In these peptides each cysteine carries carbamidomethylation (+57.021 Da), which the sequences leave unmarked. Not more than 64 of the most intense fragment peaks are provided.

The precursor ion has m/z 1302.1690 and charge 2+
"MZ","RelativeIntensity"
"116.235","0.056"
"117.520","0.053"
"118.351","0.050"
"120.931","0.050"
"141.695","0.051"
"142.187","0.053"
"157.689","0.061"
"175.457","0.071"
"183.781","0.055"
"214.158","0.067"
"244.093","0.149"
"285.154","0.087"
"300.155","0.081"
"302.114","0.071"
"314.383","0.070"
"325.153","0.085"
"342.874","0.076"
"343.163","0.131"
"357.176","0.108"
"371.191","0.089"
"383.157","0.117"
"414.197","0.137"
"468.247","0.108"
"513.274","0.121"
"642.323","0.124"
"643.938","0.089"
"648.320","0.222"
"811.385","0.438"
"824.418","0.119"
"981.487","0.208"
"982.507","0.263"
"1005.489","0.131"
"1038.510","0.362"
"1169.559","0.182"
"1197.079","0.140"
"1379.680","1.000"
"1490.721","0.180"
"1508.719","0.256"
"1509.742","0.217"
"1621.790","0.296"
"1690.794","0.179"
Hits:
#1 LGNEVLENLIEPLMGGIYGTDIDK - very likely
Elemental formula: C115H187N27O39S; Theoretical neutral mass: 2602.3200 Da; Error: +1.3 ppm; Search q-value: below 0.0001; Order not shown by the fragments: L1-N3, L6-L9, P12-L13, G16-I17, G19-K24
Ion assignments:
- int NE, 244.093
- b3, 285.154
- int NEV, 343.163
- int LEN, 357.176
- b4, 414.197
- b5, 513.274
- y6, 648.320
- y7, 811.385
- y9, 981.487
- b9, 982.507
- y10, 1038.510
- y11, 1169.559
- y13, 1379.680
- y14-H2O, 1490.721
- y14, 1508.719
- y15, 1621.790

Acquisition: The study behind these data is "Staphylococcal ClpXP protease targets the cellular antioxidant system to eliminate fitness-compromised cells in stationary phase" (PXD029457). Sample from Staphylococcus aureus. Protease used: trypsin. Which instrument? Orbitrap Fusion Lumos.